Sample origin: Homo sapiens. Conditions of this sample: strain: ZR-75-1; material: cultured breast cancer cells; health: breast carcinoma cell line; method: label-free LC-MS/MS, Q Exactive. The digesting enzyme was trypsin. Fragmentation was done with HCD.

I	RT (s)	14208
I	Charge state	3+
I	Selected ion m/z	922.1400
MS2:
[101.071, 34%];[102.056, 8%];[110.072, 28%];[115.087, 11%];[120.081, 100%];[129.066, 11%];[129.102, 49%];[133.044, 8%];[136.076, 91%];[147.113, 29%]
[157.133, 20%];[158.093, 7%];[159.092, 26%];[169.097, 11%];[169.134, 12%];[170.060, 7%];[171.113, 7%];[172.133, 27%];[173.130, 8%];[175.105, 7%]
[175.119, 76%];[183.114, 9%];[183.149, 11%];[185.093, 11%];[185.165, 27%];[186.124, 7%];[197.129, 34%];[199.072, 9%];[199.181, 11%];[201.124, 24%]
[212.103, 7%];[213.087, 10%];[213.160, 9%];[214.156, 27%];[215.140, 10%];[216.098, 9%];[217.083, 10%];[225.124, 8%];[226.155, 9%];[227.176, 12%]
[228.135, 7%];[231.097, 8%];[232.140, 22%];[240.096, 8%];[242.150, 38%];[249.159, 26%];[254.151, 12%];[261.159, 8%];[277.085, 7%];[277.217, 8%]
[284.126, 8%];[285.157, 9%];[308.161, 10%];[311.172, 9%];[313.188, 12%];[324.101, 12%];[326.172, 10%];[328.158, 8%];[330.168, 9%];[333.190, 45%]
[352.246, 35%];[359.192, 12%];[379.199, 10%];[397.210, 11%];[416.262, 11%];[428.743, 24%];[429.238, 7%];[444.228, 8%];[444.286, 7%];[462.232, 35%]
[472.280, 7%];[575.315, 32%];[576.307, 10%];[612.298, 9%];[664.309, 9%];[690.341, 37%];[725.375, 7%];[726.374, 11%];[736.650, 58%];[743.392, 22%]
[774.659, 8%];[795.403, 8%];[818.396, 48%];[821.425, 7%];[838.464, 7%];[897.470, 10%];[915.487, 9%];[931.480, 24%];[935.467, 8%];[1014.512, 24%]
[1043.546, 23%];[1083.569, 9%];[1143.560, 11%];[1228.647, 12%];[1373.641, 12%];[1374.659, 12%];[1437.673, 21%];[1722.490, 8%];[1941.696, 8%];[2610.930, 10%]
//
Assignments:
101.071: a1
102.056: imm(E)
158.093: y1-NH3
175.119: y1
214.156: a2
225.124: b2-NH3
232.140: y2
242.150: b2
326.172: b3-NH3
330.168: internal SEL
333.190: y3
359.192: internal LSSA
397.210: b4-NH3
444.228: y4-H2O
462.232: y4
575.315: y5
612.298: b6-H2O
690.341: y6
725.375: b7-H2O
726.374: b7-NH3
743.392: b7
818.396: y7
838.464: b8-H2O
931.480: y8
1083.569: b11-H2O
1143.560: y10-CH4SO
1437.673: y12
Best candidate: QITASELLSSAIITEEM[Oxidation]LQDLETGR
How sure: 0.90
Modifications: oxidation on M17; From protein: Epiplakin (EPPK1, P58107); Organism: Homo sapiens